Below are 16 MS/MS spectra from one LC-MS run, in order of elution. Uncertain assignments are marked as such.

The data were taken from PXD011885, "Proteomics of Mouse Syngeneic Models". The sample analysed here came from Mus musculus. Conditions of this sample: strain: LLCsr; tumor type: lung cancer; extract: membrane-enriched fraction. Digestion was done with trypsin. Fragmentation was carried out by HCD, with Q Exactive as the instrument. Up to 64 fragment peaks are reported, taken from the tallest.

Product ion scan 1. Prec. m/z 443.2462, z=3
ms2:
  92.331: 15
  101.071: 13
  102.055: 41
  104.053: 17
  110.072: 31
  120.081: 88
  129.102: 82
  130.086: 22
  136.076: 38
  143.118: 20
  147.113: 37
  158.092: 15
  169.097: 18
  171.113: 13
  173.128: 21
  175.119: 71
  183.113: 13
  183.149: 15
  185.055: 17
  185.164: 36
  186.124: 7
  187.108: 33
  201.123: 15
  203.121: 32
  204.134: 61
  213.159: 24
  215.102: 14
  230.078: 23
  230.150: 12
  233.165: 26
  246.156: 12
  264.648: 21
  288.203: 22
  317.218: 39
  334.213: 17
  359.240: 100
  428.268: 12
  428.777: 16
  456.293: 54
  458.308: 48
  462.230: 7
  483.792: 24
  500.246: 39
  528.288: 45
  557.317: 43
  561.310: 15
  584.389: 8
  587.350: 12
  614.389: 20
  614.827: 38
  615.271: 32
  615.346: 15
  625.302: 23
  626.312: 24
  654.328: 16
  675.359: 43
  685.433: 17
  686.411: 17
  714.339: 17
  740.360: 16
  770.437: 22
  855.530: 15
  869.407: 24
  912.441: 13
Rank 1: VDVREDPSILGK
Match confidence: very high, 99%
Share of listed intensity explained: 26%; Backbone bonds with an ion: 6 of 11; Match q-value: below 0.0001; Species: Mus musculus
Labelled peaks:
m/z 102.06: Imm-E
m/z 129.10: y1-H2O+
m/z 130.09: y1-NH3+
m/z 147.11: y1+
m/z 186.12: y2-H2O+
m/z 187.11: a2+
m/z 204.13: y2+
m/z 215.10: b2+
m/z 317.22: y3+
m/z 557.32: y10++
m/z 614.39: y6+
m/z 614.83: y11++
m/z 714.34: b6+

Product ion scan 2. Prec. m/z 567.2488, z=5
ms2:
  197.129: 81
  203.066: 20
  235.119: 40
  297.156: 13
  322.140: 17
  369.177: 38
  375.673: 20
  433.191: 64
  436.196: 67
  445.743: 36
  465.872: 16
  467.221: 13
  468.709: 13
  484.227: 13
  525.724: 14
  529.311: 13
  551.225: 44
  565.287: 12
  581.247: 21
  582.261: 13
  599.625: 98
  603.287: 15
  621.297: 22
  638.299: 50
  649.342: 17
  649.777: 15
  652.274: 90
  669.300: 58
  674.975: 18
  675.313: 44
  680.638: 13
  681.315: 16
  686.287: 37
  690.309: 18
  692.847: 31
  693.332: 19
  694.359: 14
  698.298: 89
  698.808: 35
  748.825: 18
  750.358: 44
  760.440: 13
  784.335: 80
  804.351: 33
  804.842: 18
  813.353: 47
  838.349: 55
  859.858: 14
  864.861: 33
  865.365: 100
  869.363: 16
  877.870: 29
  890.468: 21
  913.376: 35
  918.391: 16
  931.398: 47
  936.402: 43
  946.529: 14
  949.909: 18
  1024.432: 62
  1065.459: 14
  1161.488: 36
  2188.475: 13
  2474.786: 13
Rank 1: AAPVHTGEEDAEETPHHWWTDTC(+57.02)R
Match confidence: very high, 99%
Share of listed intensity explained: 34%; Backbone bonds with an ion: 12 of 23; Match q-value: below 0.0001; Species: Mus musculus
Labelled peaks:
m/z 436.20: y3+
m/z 465.87: y10+++
m/z 551.23: y4+
m/z 581.25: y8++
m/z 621.30: int PVHTGE
m/z 649.78: y9++
m/z 652.27: y5+
m/z 698.30: y10++
m/z 748.83: y11++
m/z 804.35: y12-H2O++
m/z 804.84: y12-NH3++
m/z 813.35: y12++
m/z 838.35: y6+
m/z 869.36: y13-NH3++
m/z 877.87: y13++
m/z 913.38: y14++
m/z 1024.43: y7+
m/z 1161.49: y8+

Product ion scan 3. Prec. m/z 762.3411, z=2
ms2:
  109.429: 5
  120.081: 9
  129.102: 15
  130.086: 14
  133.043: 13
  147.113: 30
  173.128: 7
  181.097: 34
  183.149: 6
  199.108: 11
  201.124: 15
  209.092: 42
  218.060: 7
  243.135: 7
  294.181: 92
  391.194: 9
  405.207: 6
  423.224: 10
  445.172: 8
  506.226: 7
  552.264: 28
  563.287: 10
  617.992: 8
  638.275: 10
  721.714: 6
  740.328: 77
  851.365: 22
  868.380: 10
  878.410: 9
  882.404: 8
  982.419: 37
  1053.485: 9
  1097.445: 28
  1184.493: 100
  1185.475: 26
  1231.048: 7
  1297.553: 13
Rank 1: EPISDNQGMEEFK
Match confidence: very high, 99%
Share of listed intensity explained: 76%; Backbone bonds with an ion: 10 of 12; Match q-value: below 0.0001; Species: Mus musculus
Labelled peaks:
m/z 120.08: Imm-F
m/z 129.10: y1-H2O+
m/z 130.09: y1-NH3+
m/z 147.11: y1+
m/z 173.13: int IS-CO
m/z 199.11: a2+
m/z 201.12: int IS
m/z 209.09: b2-H2O+
m/z 294.18: y2+
m/z 405.21: y3-H2O+
m/z 423.22: y3+
m/z 552.26: y4+
m/z 638.28: b6-H2O+
m/z 740.33: y6+
m/z 851.37: y7-NH3+
m/z 868.38: y7+
m/z 982.42: y8+
m/z 1097.45: y9+
m/z 1184.49: y10+
m/z 1297.55: y11+

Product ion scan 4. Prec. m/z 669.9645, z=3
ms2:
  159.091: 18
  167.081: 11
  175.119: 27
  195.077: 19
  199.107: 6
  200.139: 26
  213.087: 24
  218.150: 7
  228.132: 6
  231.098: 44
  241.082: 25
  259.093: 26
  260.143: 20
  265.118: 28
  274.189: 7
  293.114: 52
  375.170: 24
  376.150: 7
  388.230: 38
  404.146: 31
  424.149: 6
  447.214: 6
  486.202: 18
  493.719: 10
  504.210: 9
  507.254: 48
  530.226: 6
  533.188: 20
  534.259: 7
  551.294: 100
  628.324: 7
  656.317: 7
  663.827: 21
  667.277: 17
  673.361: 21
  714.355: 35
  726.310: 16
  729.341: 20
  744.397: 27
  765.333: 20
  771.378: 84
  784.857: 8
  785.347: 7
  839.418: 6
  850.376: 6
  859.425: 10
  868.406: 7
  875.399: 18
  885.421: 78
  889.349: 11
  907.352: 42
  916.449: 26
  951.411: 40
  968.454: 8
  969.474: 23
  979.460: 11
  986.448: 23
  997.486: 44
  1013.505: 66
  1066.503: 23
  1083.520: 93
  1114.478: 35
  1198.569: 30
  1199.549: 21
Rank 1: EEYEMKDPTNGYYNVR
Match confidence: very high, 99%
Share of listed intensity explained: 58%; Backbone bonds with an ion: 11 of 15; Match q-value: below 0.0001; Species: Mus musculus
Labelled peaks:
m/z 175.12: y1+
m/z 199.11: int PT
m/z 213.09: int DP
m/z 231.10: a2+
m/z 241.08: b2-H2O+
m/z 259.09: b2+
m/z 260.14: int MK
m/z 265.12: int EY-CO
m/z 274.19: y2+
m/z 293.11: int EY
m/z 375.17: int MKD
m/z 388.23: y3+
m/z 404.15: b3-H2O+
m/z 504.21: int EMKD
m/z 533.19: b4-H2O+
m/z 551.29: y4+
m/z 663.83: y11++
m/z 714.36: y5+
m/z 729.34: y12++
m/z 771.38: y6+
m/z 784.86: y13-H2O++
m/z 785.35: y13-NH3++
m/z 875.40: y14++
m/z 885.42: y7+
m/z 907.35: b7-H2O+
m/z 968.45: y8-H2O+
m/z 1066.50: y9-NH3+
m/z 1083.52: y9+

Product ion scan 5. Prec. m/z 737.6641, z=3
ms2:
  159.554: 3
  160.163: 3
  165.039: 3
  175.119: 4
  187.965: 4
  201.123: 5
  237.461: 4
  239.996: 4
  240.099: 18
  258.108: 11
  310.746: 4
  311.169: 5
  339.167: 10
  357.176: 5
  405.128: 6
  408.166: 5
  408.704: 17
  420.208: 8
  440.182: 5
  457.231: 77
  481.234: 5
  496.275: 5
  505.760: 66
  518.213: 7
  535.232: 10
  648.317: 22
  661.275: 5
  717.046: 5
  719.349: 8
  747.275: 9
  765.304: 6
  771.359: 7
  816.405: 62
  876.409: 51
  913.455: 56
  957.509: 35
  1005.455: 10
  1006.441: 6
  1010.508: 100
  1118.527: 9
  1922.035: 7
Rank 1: TASDTDSSYC(+57.02)IPPPAGMTPSR
Match confidence: high, 90%
Share of listed intensity explained: 61%; Backbone bonds with an ion: 6 of 20; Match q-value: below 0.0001; Species: Mus musculus
Labelled peaks:
m/z 175.12: y1+
m/z 408.70: y8++
m/z 457.23: y9++
m/z 505.76: y10++
m/z 648.32: y6+
m/z 719.35: y7+
m/z 747.28: b8-H2O+
m/z 816.41: y8+
m/z 913.46: y9+
m/z 1010.51: y10+

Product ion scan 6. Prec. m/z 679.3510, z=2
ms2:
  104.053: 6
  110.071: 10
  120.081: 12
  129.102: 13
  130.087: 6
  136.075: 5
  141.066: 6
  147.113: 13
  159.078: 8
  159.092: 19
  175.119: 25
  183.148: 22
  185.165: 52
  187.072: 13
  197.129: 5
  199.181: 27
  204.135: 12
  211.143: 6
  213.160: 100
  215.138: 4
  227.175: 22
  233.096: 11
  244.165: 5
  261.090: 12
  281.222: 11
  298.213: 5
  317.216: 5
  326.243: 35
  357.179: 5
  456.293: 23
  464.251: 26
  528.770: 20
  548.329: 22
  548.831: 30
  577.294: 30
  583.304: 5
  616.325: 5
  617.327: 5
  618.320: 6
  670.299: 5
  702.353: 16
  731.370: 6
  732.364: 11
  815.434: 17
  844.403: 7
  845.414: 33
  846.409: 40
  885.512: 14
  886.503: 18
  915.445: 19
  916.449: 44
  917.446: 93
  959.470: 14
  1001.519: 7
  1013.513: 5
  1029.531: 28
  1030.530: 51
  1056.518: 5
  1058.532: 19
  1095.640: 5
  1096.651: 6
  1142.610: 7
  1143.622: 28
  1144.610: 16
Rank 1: GELGWLTHPYGK
Match confidence: very high, 99%
Share of listed intensity explained: 16%; Backbone bonds with an ion: 8 of 11; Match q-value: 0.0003; Species: Mus musculus
Labelled peaks:
m/z 110.07: Imm-H
m/z 129.10: y1-H2O+
m/z 130.09: y1-NH3+
m/z 136.08: Imm-Y
m/z 147.11: y1+
m/z 159.08: a2+
m/z 159.09: Imm-W
m/z 187.07: b2+
m/z 204.14: y2+
m/z 357.18: b4+
m/z 464.25: y4+
m/z 702.35: y6+
m/z 815.43: y7+
m/z 1001.52: y8+
m/z 1058.53: y9+

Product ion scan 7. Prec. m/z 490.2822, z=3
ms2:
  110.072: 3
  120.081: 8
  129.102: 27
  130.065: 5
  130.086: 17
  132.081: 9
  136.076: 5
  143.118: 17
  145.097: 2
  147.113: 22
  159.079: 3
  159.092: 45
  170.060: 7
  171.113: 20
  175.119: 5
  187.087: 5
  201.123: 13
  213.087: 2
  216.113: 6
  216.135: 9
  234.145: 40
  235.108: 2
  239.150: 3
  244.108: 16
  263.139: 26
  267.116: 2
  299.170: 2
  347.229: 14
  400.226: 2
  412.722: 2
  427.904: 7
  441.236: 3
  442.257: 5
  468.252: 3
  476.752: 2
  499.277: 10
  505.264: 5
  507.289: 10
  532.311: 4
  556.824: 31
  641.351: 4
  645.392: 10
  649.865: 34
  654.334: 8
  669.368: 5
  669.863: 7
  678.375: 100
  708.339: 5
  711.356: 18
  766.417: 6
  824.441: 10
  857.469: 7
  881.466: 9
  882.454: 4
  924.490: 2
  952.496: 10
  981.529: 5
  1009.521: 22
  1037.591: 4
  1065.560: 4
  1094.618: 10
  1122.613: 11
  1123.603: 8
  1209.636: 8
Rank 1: LGWVRPDLGQLSK
Match confidence: very high, 99%
Share of listed intensity explained: 69%; Backbone bonds with an ion: 10 of 12; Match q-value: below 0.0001; Species: Mus musculus
Labelled peaks:
m/z 129.10: y1-H2O+
m/z 130.09: y1-NH3+
m/z 143.12: a2+
m/z 147.11: y1+
m/z 159.09: Imm-W
m/z 171.11: b2+
m/z 201.12: int LS
m/z 213.09: int PD
m/z 216.11: int GW-CO
m/z 216.14: y2-H2O+
m/z 234.15: y2+
m/z 244.11: int GW
m/z 299.17: int LGQ
m/z 347.23: y3+
m/z 412.72: b7++
m/z 442.26: int WVR
m/z 468.25: int VRPD
m/z 499.28: int GWVR
m/z 507.29: y9++
m/z 532.31: y5+
m/z 556.82: y10++
m/z 641.35: y11-NH3++
m/z 645.39: y6+
m/z 649.87: y11++
m/z 669.37: y12-H2O++
m/z 669.86: y12-NH3++
m/z 678.38: y12++
m/z 824.44: b7+
m/z 857.47: y8+
m/z 1122.61: b10+

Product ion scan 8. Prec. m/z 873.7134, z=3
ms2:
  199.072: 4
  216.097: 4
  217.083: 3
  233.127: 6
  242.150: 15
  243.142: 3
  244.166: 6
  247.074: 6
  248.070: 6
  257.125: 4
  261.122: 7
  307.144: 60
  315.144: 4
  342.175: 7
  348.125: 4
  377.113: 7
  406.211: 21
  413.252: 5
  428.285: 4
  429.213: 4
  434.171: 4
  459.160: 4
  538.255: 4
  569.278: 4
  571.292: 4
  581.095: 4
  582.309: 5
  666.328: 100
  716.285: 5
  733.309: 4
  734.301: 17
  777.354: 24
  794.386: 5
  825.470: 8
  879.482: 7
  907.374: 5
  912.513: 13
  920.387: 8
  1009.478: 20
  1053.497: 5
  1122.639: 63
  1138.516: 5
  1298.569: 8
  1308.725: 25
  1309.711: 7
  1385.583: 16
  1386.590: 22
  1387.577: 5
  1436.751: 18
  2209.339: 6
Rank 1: MDTESGLWQSVSC(+57.02)ESQQPYVC(+57.02)K
Match confidence: very high, 99%
Share of listed intensity explained: 63%; Backbone bonds with an ion: 13 of 21; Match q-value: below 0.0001; Species: Mus musculus
Labelled peaks:
m/z 199.07: int DT-H2O
m/z 216.10: int QS
m/z 217.08: int DT
m/z 233.13: int PY-CO
m/z 247.07: b2+
m/z 248.07: int SC(+57.02)
m/z 257.13: int QQ
m/z 261.12: int PY
m/z 307.14: y2+
m/z 315.14: int WQ
m/z 348.13: b3+
m/z 377.11: int SC(+57.02)E
m/z 406.21: y3+
m/z 434.17: int SVSC(+57.02)
m/z 459.16: b4-H2O+
m/z 569.28: y4+
m/z 666.33: y5+
m/z 716.29: b7-H2O+
m/z 734.30: b7+
m/z 777.35: y6-NH3+
m/z 794.39: y6+
m/z 920.39: b8+
m/z 1009.48: y8+
m/z 1138.52: y9+
m/z 1298.57: y10+
m/z 1385.58: y11+
m/z 1386.59: y11+ iso1

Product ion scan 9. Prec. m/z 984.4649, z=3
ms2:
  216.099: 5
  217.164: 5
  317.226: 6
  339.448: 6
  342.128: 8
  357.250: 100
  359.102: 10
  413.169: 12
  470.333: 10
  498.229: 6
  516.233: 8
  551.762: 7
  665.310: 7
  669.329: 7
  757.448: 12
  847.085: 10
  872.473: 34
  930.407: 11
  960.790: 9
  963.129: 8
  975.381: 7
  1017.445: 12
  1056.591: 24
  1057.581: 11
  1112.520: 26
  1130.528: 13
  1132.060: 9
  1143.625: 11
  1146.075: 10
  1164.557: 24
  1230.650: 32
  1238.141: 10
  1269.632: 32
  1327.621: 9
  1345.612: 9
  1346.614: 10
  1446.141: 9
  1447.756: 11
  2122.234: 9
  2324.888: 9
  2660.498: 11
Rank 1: INWHYTDSLSQC(+57.02)SESSAIDSEAIPIK
Match confidence: high, 90%
Share of listed intensity explained: 55%; Backbone bonds with an ion: 12 of 25; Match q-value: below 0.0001; Species: Mus musculus
Labelled peaks:
m/z 216.10: int SQ
m/z 357.25: y3+
m/z 470.33: y4+
m/z 757.45: y7+
m/z 872.47: y8+
m/z 930.41: b7+
m/z 1017.45: b8+
m/z 1056.59: y10+
m/z 1112.52: b9-H2O+
m/z 1130.53: b9+
m/z 1143.63: y11+
m/z 1230.65: y12+
m/z 1327.62: b11-H2O+
m/z 1345.61: b11+
m/z 1346.61: b24++

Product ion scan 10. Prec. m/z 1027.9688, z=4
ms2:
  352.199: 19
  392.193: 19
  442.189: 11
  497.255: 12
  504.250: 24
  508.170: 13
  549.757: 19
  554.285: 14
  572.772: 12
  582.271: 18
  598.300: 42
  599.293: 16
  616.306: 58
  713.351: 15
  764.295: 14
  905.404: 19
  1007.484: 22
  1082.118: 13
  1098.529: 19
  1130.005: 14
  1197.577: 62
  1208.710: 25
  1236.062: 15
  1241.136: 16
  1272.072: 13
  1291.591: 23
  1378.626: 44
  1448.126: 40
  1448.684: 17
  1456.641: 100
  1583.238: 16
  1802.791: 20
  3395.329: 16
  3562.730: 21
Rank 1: LHTYTPPQC(+57.02)VPENTGYTYALSSSYSSDALDFETEHK
Match confidence: high, 90%
Share of listed intensity explained: 64%; Backbone bonds with an ion: 10 of 35; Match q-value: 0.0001; Species: Mus musculus
Labelled peaks:
m/z 352.20: b3+
m/z 497.26: b4-H2O+
m/z 549.76: b9++
m/z 582.27: int PPQC(+57.02)V
m/z 598.30: b5-H2O+
m/z 599.29: b10++
m/z 616.31: b5+
m/z 713.35: b6+
m/z 905.40: y7+
m/z 1197.58: b10+
m/z 1236.06: y22++
m/z 1291.59: y11+
m/z 1378.63: y12+
m/z 1448.13: y26-NH3++
m/z 1456.64: y26++
m/z 1802.79: y16+

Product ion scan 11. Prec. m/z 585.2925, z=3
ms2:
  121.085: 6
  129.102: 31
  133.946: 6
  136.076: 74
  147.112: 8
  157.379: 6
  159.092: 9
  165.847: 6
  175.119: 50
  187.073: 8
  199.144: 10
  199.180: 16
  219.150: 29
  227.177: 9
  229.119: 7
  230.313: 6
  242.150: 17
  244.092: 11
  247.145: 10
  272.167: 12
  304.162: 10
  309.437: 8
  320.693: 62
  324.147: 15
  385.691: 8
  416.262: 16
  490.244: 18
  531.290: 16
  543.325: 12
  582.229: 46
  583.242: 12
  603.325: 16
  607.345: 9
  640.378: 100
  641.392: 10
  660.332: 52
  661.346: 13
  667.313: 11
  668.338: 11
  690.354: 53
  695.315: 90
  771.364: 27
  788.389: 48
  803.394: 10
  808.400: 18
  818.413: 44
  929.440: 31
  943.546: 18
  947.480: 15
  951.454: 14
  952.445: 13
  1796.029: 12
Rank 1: HWEEILQQSLWER
Match confidence: very high, 99%
Share of listed intensity explained: 34%; Backbone bonds with an ion: 10 of 12; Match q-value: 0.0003
Labelled peaks:
m/z 159.09: Imm-W
m/z 175.12: y1+
m/z 304.16: y2+
m/z 324.15: b2+
m/z 490.24: y3+
m/z 582.23: b4+
m/z 603.33: y4+
m/z 690.35: y5+
m/z 695.32: b5+
m/z 808.40: b6+
m/z 818.41: y6+
m/z 929.44: y7-NH3+

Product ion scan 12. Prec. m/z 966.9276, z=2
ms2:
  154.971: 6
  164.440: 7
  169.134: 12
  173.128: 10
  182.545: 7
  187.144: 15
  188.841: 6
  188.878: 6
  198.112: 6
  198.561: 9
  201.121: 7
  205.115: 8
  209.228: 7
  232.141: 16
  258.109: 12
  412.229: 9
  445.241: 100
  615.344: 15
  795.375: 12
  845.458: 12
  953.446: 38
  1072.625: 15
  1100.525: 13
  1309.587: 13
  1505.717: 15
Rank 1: SLMGEEDAFSAWYVDGR
Match confidence: high, 90%
Share of listed intensity explained: 26%; Backbone bonds with an ion: 5 of 16; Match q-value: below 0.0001; Species: Mus musculus
Labelled peaks:
m/z 173.13: a2+
m/z 201.12: b2+
m/z 232.14: y2+
m/z 795.38: y6+
m/z 953.45: y8+
m/z 1100.53: y9+

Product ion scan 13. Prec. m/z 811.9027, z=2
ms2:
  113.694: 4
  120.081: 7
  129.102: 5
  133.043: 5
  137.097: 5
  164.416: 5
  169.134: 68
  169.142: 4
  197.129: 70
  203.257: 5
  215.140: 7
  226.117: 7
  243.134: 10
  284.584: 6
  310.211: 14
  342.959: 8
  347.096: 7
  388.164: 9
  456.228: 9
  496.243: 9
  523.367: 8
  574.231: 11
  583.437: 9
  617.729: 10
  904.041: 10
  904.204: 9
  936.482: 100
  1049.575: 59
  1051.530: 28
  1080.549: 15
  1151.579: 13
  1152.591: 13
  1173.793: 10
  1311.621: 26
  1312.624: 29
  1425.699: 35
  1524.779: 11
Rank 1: ADC(+57.02)NLLPMVIFSDK
Match confidence: high, 90%
Share of listed intensity explained: 31%; Backbone bonds with an ion: 3 of 13; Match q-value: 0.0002
Labelled peaks:
m/z 120.08: Imm-F
m/z 129.10: y1-H2O+
m/z 133.04: Imm-C(cam)
m/z 388.16: int C(+57.02)NL
m/z 496.24: y4+
m/z 574.23: b5+
m/z 936.48: y8+
m/z 1049.58: y9+

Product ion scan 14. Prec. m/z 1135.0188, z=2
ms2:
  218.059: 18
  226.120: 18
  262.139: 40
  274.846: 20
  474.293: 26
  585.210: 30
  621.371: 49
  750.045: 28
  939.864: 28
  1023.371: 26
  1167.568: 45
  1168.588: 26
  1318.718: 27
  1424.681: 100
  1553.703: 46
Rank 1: EASAEDLEDAAC(+57.02)DSALFVIDK
Match confidence: high, 90%
Share of listed intensity explained: 64%; Backbone bonds with an ion: 6 of 20; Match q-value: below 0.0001; Species: Mus musculus
Labelled peaks:
m/z 262.14: y2+
m/z 474.29: y4+
m/z 585.21: b6-H2O+
m/z 621.37: y5+
m/z 1167.57: y10+
m/z 1424.68: y13+
m/z 1553.70: y14+

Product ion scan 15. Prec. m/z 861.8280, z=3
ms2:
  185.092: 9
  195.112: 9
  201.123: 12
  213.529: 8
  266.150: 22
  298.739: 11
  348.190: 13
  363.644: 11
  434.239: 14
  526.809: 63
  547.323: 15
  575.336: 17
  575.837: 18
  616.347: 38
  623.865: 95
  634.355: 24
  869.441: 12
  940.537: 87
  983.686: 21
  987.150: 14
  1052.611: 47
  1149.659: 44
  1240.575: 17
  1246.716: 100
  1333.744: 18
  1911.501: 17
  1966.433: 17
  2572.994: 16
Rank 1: TVFVSGLPPAPALSPPPPSLDLAALR
Match confidence: high, 90%
Share of listed intensity explained: 74%; Backbone bonds with an ion: 7 of 25; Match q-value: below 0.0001; Species: Mus musculus
Labelled peaks:
m/z 185.09: int SP
m/z 195.11: int PP
m/z 201.12: b2+
m/z 266.15: int PPA
m/z 348.19: b3+
m/z 434.24: int PPAPA
m/z 526.81: y10++
m/z 547.32: int PPAPAL
m/z 575.34: y11++
m/z 575.84: y11++ iso1
m/z 623.87: y12++
m/z 940.54: y19++
m/z 1052.61: y10+
m/z 1149.66: y11+
m/z 1246.72: y12+
m/z 1333.74: y13+

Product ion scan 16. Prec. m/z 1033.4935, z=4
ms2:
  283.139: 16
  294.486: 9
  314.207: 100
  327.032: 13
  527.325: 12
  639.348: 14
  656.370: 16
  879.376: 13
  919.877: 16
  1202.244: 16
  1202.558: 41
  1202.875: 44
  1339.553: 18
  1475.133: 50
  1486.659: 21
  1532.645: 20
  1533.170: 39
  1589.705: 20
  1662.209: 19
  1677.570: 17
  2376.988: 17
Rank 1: SLLVNPALFLNPEDYNHLMGYDKPFTFDMEEVDEK
Match confidence: low, 60%
Also possible: anything else [low, 40%]
Labelled peaks:
m/z 283.14: int NPA
m/z 314.21: b3+
m/z 527.33: b5+
m/z 879.38: y7+
m/z 1475.13: y24++
m/z 1486.66: y12+
m/z 1662.21: y27++